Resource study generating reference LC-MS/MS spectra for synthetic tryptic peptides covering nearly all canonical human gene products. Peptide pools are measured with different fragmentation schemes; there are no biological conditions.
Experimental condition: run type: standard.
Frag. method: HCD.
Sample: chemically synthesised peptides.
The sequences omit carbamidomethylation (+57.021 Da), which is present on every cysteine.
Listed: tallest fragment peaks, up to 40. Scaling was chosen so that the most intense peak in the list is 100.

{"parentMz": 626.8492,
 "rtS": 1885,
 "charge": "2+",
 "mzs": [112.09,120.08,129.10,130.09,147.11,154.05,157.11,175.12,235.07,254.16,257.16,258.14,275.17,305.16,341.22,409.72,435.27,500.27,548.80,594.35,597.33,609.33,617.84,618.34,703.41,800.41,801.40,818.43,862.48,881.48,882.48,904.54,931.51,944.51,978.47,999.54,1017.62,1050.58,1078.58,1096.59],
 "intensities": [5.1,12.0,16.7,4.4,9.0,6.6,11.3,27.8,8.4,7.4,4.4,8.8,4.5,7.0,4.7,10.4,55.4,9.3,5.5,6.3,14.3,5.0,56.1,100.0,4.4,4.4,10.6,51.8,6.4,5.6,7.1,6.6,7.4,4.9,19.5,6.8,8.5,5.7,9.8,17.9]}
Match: RPHQIADLFR (0.99)
Precursor error: +0.2 ppm | Explained intensity: 75% | Bond coverage: 7 of 9
Assigned peaks:
112.09 R-NH3 immonium
120.08 F immonium
157.11 y1-H2O
175.12 y1
254.16 b2
305.16 y2-NH3
409.72 b7(2+)
435.27 y3
500.27 y8(2+)
548.80 y9(2+)
617.84 precursor-H2O(2+)
618.34 precursor-NH3(2+)
703.41 b6
800.41 b7-H2O
801.40 b7-NH3
818.43 b7
862.48 y7
931.51 b8
999.54 y8
1050.58 a9
1078.58 b9
1096.59 y9